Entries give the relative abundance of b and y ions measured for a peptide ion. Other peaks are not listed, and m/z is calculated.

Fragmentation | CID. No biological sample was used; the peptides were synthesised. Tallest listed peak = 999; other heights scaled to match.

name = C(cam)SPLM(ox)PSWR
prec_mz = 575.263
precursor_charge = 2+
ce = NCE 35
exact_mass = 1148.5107
mz	Intensity	ion
451.731	999	y7²⁺
545.283	649	y4
902.455	639	y7
605.242	280	b5
692.318	170	y5
248.070	150	b2
458.207	80	b4
975.406	50	b8
495.247	40	y8²⁺
805.403	40	y6
175.119	30	y1
345.123	30	b3
346.663	20	y5²⁺
361.198	20	y2
403.205	20	y6²⁺
789.327	20	b7
448.230	10	y3
702.295	10	b6
$$$$

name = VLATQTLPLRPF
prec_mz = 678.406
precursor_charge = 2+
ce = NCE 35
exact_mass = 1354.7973
mz	Intensity	ion
629.377	999	y5
1093.673	260	b10
727.435	240	b7
843.509	180	y7
263.139	140	y2
742.461	140	y6
419.240	100	y3
614.351	90	b6
547.340	80	b10²⁺
595.866	80	b11²⁺
1143.652	70	y10
513.303	60	b5
971.567	60	y8
937.572	50	b9
532.324	40	y4
1072.615	40	y9
572.330	30	y10²⁺
628.872	30	y11²⁺
213.160	20	b2
284.197	20	b3
385.245	20	b4
536.811	20	y9²⁺
824.488	20	b8
486.287	10	y8²⁺
$$$$

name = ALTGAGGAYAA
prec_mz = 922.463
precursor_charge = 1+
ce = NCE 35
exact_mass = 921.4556
mz	Intensity	ion
833.415	999	b10
762.378	588	b9
599.315	176	b8
738.342	153	y9
637.294	71	y8
851.426	71	y10
509.235	59	y6
580.273	35	y7
471.256	24	b6
528.278	24	b7
$$$$

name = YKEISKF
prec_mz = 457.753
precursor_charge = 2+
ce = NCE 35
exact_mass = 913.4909
mz	Intensity	ion
623.340	999	y5
292.166	380	b2
749.419	340	b6
494.297	230	y4
375.213	220	b6²⁺
166.086	180	y1
376.221	180	y6²⁺
381.213	180	y3
421.208	170	b3
247.652	150	y4²⁺
534.292	120	b4
621.324	120	b5
294.181	70	y2
751.435	70	y6
311.166	30	b5²⁺
312.174	10	y5²⁺
$$$$

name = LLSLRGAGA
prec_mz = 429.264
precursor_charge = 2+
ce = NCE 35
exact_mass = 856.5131
mz	Intensity	ion
631.352	999	y7
227.175	350	b2
384.740	180	b8²⁺
711.451	90	b7
544.320	70	y6
314.207	60	b3
372.722	60	y8²⁺
316.180	50	y7²⁺
583.393	50	b5
147.076	40	y2
275.135	40	y4
744.436	40	y8
320.711	20	b6²⁺
356.229	20	b7²⁺
768.473	20	b8
640.414	10	b6
$$$$

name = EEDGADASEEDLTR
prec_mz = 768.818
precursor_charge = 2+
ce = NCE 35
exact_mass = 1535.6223
mz	Intensity	ion
849.395	999	y7
1035.459	689	y9
920.432	519	y8
633.320	300	y5
762.363	210	y6
504.278	200	y4
639.776	170	y12²⁺
1278.544	150	y12
688.242	140	b7
1163.517	100	y11
276.167	90	y2
389.251	90	y3
1106.496	80	y10
617.205	70	b6
502.178	50	b5
582.262	40	y11²⁺
904.317	40	b9
1033.359	40	b10
1362.518	40	b13
259.092	30	b2
1148.386	30	b11
1261.470	30	b12
374.119	20	b3
704.297	20	y13²⁺
553.752	10	y10²⁺
$$$$